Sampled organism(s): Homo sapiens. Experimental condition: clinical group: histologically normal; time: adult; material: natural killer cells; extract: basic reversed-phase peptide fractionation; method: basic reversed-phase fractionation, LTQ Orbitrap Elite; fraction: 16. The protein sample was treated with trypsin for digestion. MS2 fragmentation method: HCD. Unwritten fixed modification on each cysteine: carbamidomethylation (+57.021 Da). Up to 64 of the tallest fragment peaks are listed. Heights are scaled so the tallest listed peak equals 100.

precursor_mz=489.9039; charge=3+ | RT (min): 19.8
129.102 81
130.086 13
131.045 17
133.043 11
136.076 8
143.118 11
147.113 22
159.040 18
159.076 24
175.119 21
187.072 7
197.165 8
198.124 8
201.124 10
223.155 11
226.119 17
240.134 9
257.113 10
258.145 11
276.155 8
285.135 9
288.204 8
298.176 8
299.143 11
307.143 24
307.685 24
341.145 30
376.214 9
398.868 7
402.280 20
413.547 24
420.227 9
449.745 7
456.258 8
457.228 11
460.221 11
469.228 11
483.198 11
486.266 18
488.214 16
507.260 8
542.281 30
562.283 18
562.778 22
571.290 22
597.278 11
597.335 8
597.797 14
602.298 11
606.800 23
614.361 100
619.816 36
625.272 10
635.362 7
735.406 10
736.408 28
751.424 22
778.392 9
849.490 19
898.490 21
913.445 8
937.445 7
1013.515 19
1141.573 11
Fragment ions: {"y1": 147.113, "y3": 402.280, "y5": 614.361, "y5++": 307.685, "y6": 751.424, "y6++": 376.214, "y7": 898.490, "y7++": 449.745, "y8": 1013.515, "y8++": 507.260, "y9": 1141.573, "y9++": 571.290, "y10++": 619.816, "y10+++": 413.547, "b1": 159.040, "y1-H2O": 129.102, "y1-NH3": 130.086, "y5-NH3": 597.335, "y9-H2O++": 562.283, "y9-NH3++": 562.778, "a1": 131.045, "PQD internal": 341.145, "PQDF internal": 488.214, "PQDFH internal": 625.272}
Interpretation: (+43.01)-DAPQDFHPDRVK [0.99]
Molecular formula: C63H94N20O21
Theoretical neutral mass: 1466.6902 Da
Precursor error: -0.3 ppm
Bonds covered: 9 of 11
Taxon: Homo sapiens
Precursor neutral mass: 1466.690 Da
Stretches of unproven order: P8-D9, R10-V11